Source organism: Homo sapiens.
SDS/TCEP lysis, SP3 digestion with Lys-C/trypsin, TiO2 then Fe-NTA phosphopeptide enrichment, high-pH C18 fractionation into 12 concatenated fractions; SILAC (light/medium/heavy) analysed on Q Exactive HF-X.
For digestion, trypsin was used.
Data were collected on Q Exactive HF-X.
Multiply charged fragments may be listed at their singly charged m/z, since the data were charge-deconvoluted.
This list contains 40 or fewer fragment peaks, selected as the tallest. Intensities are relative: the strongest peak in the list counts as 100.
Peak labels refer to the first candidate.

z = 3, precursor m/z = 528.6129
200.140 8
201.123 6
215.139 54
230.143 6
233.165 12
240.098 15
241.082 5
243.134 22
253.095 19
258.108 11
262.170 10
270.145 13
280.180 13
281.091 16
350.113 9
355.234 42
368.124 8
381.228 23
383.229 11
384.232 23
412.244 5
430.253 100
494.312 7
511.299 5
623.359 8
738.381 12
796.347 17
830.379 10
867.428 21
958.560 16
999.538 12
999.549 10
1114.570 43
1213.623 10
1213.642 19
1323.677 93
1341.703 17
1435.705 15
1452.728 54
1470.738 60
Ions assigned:
* 280.180 = y2
* 381.228 = y3
* 494.312 = y4
* 623.359 = y5
* 738.381 = y6
* 867.428 = y7
* 999.549 = y8
* 1114.570 = y9
* 1213.642 = y10
* 1341.703 = y11
* 1470.738 = y12
* 243.134 = b2
* 262.170 = y2-H2O
* 1323.677 = y11-H2O
* 1452.728 = y12-H2O
* 215.139 = a2
* 240.098 = internal EQ-H2O
* 258.108 = internal EQ
Call: IEQVDK[+4.0251]EDEITEK[+4.0251]
Confidence: 99%
Modified residues: a SILAC label on K6 and a SILAC label on K13; Calculated mass: 1582.8178 Da; Protein match: Nucleolar protein 58 (NOP58, Q9Y2X3); Protein's organism: Homo sapiens; Precursor neutral mass: 1582.817 Da; Stretches of unproven order: E12-K13